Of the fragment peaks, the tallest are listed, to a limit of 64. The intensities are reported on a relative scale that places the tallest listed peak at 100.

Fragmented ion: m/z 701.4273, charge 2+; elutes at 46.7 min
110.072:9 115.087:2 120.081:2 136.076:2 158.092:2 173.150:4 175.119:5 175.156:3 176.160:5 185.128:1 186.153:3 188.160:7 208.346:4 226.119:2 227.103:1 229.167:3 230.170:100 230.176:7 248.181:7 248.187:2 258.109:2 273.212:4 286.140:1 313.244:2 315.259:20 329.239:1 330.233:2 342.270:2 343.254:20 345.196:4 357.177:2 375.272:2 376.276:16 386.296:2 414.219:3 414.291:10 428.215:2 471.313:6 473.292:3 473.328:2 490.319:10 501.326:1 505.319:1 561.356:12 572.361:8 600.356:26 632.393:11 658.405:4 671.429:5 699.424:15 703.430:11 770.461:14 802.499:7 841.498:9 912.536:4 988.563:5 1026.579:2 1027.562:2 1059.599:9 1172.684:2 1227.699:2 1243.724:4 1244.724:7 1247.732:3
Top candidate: [+229.1629]-IAGQ[+0.9840]VAAANK[+229.1629] - 99%
Modified residues: a TMT 6/10/11-plex tag on the N-terminus, deamidation on Q4 and a TMT 6/10/11-plex tag on K10; Calculated monoisotopic mass: 1400.8393 Da; Precursor mass error: +0.5 ppm; Backbone bonds with an ion: 9 of 9; Taxon: Homo sapiens; Precursor neutral mass: 1400.840 Da; Order not fixed by the main ion series: none
Fragment assignments: 230.170 (whole tag); 258.109 (int AGQ[+0.9840]); 286.140 (int GQ[+0.9840]V); 315.259 (a1); 343.254 (b1); 357.177 (int AGQ[+0.9840]V); 376.276 (y1); 386.296 (a2); 414.291 (b2); 471.313 (b3); 473.292 (y2-NH3); 490.319 (y2); 561.356 (y3); 572.361 (a4); 600.356 (b4); 632.393 (y4); 671.429 (a5); 699.424 (b5); 703.430 (y5); 770.461 (b6); 802.499 (y6); 841.498 (b7); 912.536 (b8); 988.563 (y8); 1026.579 (b9); 1059.599 (y9)

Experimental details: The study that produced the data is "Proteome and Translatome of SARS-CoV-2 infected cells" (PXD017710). Source species: Homo sapiens. Recorded for this sample: run type: fraction series; material: cells; fraction: 4. Digestion enzyme: trypsin. Tandem mass spectra were obtained on Q Exactive HF by means of HCD fragmentation.